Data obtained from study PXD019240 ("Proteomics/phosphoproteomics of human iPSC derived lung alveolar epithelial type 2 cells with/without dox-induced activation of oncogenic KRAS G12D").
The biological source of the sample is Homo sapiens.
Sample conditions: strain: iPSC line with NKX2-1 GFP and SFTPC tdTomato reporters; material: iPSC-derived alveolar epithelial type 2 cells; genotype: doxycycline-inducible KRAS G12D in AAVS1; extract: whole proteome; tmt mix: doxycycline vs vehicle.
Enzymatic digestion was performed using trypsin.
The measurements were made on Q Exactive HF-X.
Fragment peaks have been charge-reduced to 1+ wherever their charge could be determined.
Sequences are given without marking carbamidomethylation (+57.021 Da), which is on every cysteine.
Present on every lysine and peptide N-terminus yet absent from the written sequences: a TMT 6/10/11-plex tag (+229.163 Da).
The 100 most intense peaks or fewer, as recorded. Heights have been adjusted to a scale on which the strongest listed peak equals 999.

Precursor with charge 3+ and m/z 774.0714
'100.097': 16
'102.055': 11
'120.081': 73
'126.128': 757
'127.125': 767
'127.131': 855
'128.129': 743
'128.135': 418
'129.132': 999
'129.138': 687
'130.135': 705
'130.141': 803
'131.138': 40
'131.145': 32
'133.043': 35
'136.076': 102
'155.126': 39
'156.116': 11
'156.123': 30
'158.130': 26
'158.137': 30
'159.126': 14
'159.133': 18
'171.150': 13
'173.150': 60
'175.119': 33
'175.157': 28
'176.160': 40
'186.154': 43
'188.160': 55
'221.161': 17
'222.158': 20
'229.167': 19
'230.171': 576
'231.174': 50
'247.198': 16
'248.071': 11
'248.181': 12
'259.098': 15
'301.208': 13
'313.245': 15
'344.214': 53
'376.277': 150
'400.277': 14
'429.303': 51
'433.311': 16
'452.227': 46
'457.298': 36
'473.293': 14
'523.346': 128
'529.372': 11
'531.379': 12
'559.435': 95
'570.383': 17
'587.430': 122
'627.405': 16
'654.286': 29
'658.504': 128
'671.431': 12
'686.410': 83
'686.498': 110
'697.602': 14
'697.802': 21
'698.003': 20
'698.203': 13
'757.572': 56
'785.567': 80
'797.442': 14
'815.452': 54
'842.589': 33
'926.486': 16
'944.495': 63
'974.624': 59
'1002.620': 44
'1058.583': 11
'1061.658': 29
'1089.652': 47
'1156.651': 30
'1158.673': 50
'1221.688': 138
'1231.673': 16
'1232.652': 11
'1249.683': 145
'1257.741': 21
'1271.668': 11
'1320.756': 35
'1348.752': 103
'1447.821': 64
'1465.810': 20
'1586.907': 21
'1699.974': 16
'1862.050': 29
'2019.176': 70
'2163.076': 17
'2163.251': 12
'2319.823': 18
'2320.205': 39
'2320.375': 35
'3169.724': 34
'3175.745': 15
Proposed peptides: {"NIIGYFEQKDSDNYR": 0.90}
Mods: only the fixed ones
Share of listed intensity explained: 73%
Bonds covered: 7 of 14
Order not fixed by the main ion series: Y5-D10, S11-D12, N13-Y14
Fragment matches: 102.055 immonium E; 120.081 immonium F; 126.128 reporter ion; 127.125 reporter ion; 127.131 reporter ion; 128.129 reporter ion; 128.135 reporter ion; 129.132 reporter ion; 129.138 reporter ion; 130.135 reporter ion; 130.141 reporter ion; 131.138 reporter ion; 131.145 reporter ion; 136.076 immonium Y; 175.119 y1; 230.171 tag ion; 231.174 tag ion 13C; 344.214 b1; 429.303 a2; 452.227 y3; 457.298 b2; 570.383 b3; 627.405 b4; 654.286 y5; 926.486 b12-NH3++; 2320.205 p